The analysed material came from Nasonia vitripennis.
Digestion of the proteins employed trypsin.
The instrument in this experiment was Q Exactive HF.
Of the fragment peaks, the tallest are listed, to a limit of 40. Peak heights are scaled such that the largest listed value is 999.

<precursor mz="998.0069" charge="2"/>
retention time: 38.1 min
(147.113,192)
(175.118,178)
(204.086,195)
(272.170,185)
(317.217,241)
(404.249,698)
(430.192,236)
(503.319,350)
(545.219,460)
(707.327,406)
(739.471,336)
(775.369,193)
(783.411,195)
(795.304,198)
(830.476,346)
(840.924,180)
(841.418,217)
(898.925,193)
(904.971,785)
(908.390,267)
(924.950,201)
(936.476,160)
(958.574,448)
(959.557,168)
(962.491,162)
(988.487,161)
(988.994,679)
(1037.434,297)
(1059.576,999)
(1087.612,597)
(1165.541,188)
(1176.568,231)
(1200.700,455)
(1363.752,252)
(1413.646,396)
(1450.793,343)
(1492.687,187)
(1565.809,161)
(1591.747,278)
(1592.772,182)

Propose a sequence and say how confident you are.
ADKDDSYLEKNNVVSGIK
Chance of being right: 99%

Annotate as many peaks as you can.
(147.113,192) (y1)
(175.118,178) (n/a)
(204.086,195) (n/a)
(272.170,185) (n/a)
(317.217,241) (y3)
(404.249,698) (y4)
(430.192,236) (b4)
(503.319,350) (y5)
(545.219,460) (b5)
(707.327,406) (n/a)
(739.471,336) (n/a)
(775.369,193) (n/a)
(783.411,195) (y14++)
(795.304,198) (b7)
(830.476,346) (y8)
(840.924,180) (y15++)
(841.418,217) (y15++ 13C)
(898.925,193) (n/a)
(904.971,785) (y16++)
(908.390,267) (b8)
(924.950,201) (b17++)
(936.476,160) (n/a)
(958.574,448) (y9)
(959.557,168) (n/a)
(962.491,162) (y17++)
(988.487,161) (n/a)
(988.994,679) (precursor-H2O++)
(1037.434,297) (b9)
(1059.576,999) (n/a)
(1087.612,597) (y10)
(1165.541,188) (b10)
(1176.568,231) (n/a)
(1200.700,455) (y11)
(1363.752,252) (y12)
(1413.646,396) (n/a)
(1450.793,343) (y13)
(1492.687,187) (b13)
(1565.809,161) (y14)
(1591.747,278) (b14)
(1592.772,182) (n/a)

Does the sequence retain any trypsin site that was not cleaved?
2; cleavage was missed after K3 and K10.